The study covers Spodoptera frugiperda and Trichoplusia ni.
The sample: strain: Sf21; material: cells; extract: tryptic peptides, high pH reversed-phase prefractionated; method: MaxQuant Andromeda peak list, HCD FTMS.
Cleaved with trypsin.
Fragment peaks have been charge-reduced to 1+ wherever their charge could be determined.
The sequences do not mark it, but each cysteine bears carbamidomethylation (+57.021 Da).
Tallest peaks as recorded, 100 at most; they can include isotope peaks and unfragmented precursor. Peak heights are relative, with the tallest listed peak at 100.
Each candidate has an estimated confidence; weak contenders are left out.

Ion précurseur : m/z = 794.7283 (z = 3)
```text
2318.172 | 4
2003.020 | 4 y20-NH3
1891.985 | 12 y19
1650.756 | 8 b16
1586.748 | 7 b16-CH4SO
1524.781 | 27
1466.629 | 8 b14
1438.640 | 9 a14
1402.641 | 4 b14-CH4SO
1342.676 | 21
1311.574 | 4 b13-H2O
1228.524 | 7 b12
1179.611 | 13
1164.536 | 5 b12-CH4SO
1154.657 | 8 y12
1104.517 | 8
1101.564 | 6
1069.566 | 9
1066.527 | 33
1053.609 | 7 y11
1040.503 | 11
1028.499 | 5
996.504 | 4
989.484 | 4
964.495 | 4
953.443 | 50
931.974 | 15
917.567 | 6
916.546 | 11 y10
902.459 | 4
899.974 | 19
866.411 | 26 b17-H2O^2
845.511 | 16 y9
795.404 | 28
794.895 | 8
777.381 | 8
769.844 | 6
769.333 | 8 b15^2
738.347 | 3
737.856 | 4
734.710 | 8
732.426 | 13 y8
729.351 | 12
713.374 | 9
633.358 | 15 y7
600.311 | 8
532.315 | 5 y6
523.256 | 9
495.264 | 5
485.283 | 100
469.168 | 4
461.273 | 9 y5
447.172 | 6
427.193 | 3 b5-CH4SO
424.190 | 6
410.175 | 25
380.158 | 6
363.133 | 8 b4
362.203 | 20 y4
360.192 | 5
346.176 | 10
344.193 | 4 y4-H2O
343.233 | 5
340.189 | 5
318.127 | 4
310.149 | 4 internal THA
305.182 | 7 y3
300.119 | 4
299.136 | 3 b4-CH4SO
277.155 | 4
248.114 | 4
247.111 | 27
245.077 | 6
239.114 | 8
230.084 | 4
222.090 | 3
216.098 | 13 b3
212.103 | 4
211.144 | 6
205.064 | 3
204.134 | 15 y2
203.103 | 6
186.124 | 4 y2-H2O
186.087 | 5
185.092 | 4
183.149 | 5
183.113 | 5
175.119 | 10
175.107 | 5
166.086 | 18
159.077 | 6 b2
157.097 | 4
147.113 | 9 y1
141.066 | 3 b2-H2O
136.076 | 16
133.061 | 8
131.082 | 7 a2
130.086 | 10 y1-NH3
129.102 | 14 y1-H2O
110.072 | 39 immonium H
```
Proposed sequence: SAGM[Oxidation]QPTHSISDTHALVTAVGTGK
Certainty: confident
Chemical formula: C99H164N30O36S; Theoretical neutral mass: 2381.1645 Da; Share of listed intensity explained: 34%; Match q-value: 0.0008; Source protein: Mediator of RNA polymerase II transcription subunit 8 (LOC118281589, A0A2H1V5H4); Measured neutral mass: 2381.163 Da